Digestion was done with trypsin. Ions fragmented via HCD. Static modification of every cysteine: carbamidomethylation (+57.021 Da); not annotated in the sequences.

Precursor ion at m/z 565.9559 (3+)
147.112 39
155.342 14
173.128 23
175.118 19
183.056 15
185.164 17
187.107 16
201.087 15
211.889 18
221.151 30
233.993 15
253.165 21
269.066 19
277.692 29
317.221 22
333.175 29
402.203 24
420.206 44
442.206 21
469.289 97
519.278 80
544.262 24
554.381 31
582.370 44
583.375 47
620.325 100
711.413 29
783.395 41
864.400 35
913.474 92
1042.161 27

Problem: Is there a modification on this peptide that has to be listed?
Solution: No reportable modification.

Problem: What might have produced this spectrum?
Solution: LRQALESDYTVSGEK
ID confidence: 0.99

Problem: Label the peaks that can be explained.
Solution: 620.325 (y6); 469.289 (b4); 913.474 (b8); 519.278 (y5); 582.370 (b5); 420.206 (y4); 783.395 (y7); 147.112 (y1); 333.175 (y3); 711.413 (b6); 402.203 (y4-H2O); 253.165 (b2-NH3); 187.107 (int(VS))

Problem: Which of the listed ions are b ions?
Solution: b4, b5, b6 and b8.

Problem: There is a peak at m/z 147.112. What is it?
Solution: Ion y1 is the peak at m/z 147.112: the last residue (K), charge 1+.

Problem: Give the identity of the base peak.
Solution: At m/z 620.325 the ion is y6, which denotes the last 6 residues (TVSGEK), charge 1+.

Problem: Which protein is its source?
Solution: Hydrolase (B9G79_13710, A0A1Z3NAR1, Bdellovibrio bacteriovorus), residues 194 to 208.